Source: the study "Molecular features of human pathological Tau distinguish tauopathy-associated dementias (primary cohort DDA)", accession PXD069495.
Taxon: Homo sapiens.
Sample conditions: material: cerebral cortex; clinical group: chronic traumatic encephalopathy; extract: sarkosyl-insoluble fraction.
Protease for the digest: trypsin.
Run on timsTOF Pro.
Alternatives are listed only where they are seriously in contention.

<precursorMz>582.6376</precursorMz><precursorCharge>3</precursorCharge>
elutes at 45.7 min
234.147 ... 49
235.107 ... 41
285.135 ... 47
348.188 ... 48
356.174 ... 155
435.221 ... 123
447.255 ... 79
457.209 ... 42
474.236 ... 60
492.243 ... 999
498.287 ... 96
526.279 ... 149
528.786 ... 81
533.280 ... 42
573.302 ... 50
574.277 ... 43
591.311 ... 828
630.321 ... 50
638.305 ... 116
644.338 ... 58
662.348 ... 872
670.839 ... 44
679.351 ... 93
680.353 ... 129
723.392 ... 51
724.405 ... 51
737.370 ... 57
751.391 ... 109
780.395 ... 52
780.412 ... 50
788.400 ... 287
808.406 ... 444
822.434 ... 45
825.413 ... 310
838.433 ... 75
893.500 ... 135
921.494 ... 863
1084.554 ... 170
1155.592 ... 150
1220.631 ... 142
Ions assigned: 234.147 (y2); 348.188 (y3); 435.221 (y4); 492.243 (y5); 591.311 (y6); 662.348 (y7); 825.413 (y8); 1220.631 (y13); 679.351 (y14^2); 788.400 (y16^2); 526.279 (b5); 751.391 (b8); 808.406 (b9); 921.494 (b10); 1084.554 (b11); 1155.592 (b12); 474.236 (y5-H2O); 573.302 (y6-H2O); 644.338 (y7-H2O); 670.839 (y14-NH3^2); 498.287 (a5); 723.392 (a8); 780.412 (a9); 893.500 (a10); 235.107 (int YA); 285.135 (int FH); 356.174 (int AFH)
Peptide: AVAFHPAGGLYAVGSNSK
Estimated confidence: 98%
Mods: none; Matched intensity: 88%; Bonds covered: 12 of 17; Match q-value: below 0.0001; Order not fixed by the main ion series: A1-V2, A3-F4, P6-G8, S17-K18